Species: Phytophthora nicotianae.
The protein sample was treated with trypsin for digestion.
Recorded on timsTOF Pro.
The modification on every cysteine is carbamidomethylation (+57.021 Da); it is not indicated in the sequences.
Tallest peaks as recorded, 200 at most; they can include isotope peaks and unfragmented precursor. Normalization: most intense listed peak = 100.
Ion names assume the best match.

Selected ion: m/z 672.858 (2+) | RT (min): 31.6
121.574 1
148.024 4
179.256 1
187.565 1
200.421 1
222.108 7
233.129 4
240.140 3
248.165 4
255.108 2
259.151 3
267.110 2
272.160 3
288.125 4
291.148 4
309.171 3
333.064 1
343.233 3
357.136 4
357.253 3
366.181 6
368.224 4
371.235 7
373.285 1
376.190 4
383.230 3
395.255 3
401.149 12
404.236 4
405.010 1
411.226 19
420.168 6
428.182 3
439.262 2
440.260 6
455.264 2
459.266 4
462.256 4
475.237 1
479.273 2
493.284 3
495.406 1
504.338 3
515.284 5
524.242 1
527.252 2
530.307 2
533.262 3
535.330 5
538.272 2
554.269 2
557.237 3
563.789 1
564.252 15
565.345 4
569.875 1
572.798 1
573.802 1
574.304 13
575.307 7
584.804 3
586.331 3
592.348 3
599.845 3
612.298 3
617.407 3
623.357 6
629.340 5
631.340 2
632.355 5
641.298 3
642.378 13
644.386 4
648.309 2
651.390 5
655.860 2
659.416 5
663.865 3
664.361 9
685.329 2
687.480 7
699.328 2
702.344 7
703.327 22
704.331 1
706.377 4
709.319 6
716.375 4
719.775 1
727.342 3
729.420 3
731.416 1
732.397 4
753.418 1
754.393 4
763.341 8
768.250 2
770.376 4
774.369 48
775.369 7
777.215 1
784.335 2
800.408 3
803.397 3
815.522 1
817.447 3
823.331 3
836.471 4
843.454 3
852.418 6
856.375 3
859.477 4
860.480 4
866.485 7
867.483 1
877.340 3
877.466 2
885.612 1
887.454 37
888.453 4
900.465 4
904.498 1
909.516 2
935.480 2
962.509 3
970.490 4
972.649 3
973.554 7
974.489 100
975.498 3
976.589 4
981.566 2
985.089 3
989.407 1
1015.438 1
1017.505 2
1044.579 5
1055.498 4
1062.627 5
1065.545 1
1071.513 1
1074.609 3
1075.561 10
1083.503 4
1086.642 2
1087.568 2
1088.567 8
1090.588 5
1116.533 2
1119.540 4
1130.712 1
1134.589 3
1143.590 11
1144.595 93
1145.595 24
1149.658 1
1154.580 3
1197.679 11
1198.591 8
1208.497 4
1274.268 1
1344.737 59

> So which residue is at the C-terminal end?
Lysine, written K.

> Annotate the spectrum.
y2 +TK 248.165 | y3 +Y 411.226 | y5 +EY 703.327 | y6 +A 774.369 | y7 +L 887.454 | y8 +S 974.489 | y9 +L 1087.568 | y10 +G 1144.595 | y10²⁺ 572.798 | y11²⁺ +I 629.340 | b4 371.235 | b7 +SLA 642.378 | b11 1198.591 | y5-H2O 685.329 | y10-H2O²⁺ 563.789 | b5-H2O 440.260 | b8-H2O 753.418 | a4 343.233 | precursor-H2O²⁺ 663.865 | internal-SLA 272.160 | internal-YYT 428.182 | y5+i 704.331 | y6+i 775.369 | y7+i 888.453 | y8+i 975.498 | y10+i 1145.595

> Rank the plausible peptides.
{"SIGLSLAEYYTK": "99%"}

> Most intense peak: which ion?
The ion y8 gives the peak at m/z 974.489; it corresponds to the last 8 residues (SLAEYYTK), charge 1+.

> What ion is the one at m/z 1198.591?
For m/z 1198.591, the assignment is b11: the first 11 residues (SIGLSLAEYYT), charge 1+.

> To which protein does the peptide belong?
C-factor (AM588_10009042, A0A0W8DKU3), residues 16 to 27 (not unique: other genes encoding it, 4).

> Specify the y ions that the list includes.
y2, y3, y5, y6, y7, y8, y9, y10 and y11.